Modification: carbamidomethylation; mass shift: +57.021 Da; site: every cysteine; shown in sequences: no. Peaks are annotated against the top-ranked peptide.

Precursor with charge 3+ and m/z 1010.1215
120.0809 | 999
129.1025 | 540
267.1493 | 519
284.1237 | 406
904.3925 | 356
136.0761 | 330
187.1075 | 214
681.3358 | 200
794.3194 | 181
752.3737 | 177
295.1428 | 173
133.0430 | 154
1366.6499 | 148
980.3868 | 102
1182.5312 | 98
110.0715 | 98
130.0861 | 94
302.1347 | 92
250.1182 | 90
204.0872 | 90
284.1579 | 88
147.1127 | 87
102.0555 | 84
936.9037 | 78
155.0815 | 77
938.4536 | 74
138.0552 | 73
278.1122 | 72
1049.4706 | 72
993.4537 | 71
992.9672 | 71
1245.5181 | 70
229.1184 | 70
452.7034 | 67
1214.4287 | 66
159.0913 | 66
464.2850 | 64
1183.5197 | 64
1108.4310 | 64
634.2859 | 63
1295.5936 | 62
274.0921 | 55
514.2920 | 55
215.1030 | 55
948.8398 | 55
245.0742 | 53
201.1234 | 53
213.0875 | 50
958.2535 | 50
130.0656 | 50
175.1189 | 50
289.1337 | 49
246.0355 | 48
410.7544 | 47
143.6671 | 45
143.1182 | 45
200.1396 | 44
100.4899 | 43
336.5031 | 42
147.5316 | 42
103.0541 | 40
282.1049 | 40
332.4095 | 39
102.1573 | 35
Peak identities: {"imm. E": 102.0555, "imm. F": 120.0809, "y1-H2O": 129.1025, "y1-NH3": 130.0861, "imm. C(cam)": 133.0430, "imm. Y": 136.0761, "y1": 147.1127, "imm. W": 159.0913, "int DL-CO": 201.1234, "int DL": 229.1184, "int DE": 245.0742, "a2": 267.1493, "b2": 295.1428, "y4": 464.2850, "y6": 681.3358, "y7": 752.3737, "y8": 938.4536, "y10": 1182.5312, "y11": 1295.5936, "y12": 1366.6499}
Sequence: FFETCDLDNDKYIALDEWAGCFGIK at M+1 [likely, 80%] or FFETCDLDN(deam)DKYIALDEWAGCFGIK [long shot, 5%]
Source protein: SPARC (SPARC, P09486); Residues: 269-293; Neutral mass: 3027.343 Da (M+1 peak)

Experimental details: Species sampled: Homo sapiens. Sample conditions: material: cerebrospinal fluid; method: label-free nanoLC-MS/MS, Q Exactive DDA Top12. The fragments were produced by HCD.